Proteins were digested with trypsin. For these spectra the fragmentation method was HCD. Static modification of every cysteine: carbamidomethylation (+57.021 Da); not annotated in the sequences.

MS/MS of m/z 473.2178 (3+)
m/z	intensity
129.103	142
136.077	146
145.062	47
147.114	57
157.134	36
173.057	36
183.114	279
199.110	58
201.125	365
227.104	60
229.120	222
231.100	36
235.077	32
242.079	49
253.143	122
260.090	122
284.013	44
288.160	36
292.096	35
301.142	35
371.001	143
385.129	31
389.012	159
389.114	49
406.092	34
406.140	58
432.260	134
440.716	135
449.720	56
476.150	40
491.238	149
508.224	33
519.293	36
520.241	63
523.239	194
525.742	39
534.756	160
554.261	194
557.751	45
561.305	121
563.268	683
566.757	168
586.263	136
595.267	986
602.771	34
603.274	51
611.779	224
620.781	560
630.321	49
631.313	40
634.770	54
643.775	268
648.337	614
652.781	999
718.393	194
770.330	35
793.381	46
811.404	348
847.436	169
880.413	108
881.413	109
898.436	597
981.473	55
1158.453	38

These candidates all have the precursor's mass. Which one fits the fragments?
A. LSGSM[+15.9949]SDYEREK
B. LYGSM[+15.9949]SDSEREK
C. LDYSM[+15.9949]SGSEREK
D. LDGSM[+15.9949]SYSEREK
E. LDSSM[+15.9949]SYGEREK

D.

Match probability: 0.99
Assigned peaks: 652.781 y11++, 595.267 y10++, 563.268 y10-CH4SO++, 648.337 y5, 898.436 y7, 620.781 y11-CH4SO++, 201.125 a2, 811.404 y6, 643.775 y11-H2O++, 229.120 b2, 523.239 y8++, 566.757 y9++, 534.756 y9-CH4SO++, 491.238 y8-CH4SO++, 136.077 immonium Y, 129.103 y1-H2O, 586.263 y10-H2O++, 440.716 y7-H2O++, 432.260 y3, 260.090 internal DGS, 561.305 y4, 881.413 y7-NH3, 147.114 y1, 449.720 y7++, 981.473 y8-CH4SO, 630.321 y5-H2O, 242.079 internal DGS-H2O, 145.062 internal GS, 557.751 y9-H2O++, 631.313 y5-NH3, 173.057 internal DG, 235.077 internal SM[+15.9949]